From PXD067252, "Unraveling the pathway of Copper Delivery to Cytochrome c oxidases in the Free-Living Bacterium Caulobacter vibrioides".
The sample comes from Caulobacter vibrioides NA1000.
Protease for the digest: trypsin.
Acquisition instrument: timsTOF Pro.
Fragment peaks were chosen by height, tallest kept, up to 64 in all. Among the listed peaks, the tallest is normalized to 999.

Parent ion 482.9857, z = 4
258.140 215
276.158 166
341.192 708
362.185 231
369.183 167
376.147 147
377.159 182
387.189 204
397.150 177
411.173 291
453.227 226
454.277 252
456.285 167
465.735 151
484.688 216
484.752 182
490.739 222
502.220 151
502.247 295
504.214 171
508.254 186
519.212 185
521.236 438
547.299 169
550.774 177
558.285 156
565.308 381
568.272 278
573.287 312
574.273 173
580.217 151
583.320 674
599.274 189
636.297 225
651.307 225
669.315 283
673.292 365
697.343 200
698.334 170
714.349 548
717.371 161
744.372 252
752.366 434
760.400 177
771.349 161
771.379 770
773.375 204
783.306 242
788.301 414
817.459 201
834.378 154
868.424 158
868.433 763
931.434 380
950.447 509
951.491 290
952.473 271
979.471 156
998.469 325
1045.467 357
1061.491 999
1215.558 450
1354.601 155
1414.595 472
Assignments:
m/z 341.192: y3
m/z 376.147: int. PDY
m/z 387.189: y10³⁺
m/z 454.277: y4
m/z 558.285: b5
m/z 565.308: y5-H2O
m/z 583.320: y5
m/z 599.274: b11-H2O²⁺
m/z 714.349: y6
m/z 771.379: y7
m/z 868.433: y8
m/z 979.471: y9-NH3
m/z 1061.491: b9
m/z 1215.558: b11
m/z 1354.601: y12-NH3
Proposed sequence: DGEKKPDYQPGMELHGK (prob. 99%)
Calculated monoisotopic mass: 1927.9098 Da
Bond coverage: 8 of 16
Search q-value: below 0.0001
Protein's organism: Caulobacter vibrioides
Residues whose order the peaks leave open: D1-K5, P6-D7, Y8-Q9, H15-K17